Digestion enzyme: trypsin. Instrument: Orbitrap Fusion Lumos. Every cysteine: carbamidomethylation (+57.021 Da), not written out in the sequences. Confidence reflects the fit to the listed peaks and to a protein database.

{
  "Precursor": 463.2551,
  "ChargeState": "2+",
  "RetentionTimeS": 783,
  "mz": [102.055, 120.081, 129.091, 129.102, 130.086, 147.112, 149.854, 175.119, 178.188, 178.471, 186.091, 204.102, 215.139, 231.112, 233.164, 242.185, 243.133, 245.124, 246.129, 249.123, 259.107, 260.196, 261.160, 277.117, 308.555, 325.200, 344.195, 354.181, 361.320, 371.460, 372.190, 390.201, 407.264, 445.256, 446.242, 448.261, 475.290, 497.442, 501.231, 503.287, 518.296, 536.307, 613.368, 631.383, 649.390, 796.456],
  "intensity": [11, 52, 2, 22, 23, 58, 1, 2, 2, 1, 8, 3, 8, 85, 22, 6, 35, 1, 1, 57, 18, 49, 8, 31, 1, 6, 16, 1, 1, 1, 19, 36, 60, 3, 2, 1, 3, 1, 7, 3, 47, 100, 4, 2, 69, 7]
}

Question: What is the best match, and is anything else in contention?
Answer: EFIEFLK, 99%

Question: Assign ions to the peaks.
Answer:
- a(1), 102.055
- immonium F, 120.081
- y(1)-H2O, 129.102
- y(1)-NH3, 130.086
- y(1), 147.112
- int IE-CO, 215.139
- int FI-CO, 233.164
- y(2)-H2O, 242.185
- int IE, 243.133
- a(2), 249.123
- b(2)-H2O, 259.107
- y(2), 260.196
- int FI, 261.160
- b(2), 277.117
- y(5)²⁺, 325.200
- b(3)-H2O, 372.190
- b(3), 390.201
- y(3), 407.264
- b(4)-H2O, 501.231
- int IEFL, 503.287
- y(4)-H2O, 518.296
- y(4), 536.307
- y(5)-H2O, 631.383
- y(5), 649.390
- y(6), 796.456

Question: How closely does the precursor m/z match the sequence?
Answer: Calculated m/z 463.2551 implies an error of 0.0 ppm.

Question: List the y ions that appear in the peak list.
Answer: y1, y2, y3, y4, y5 and y6.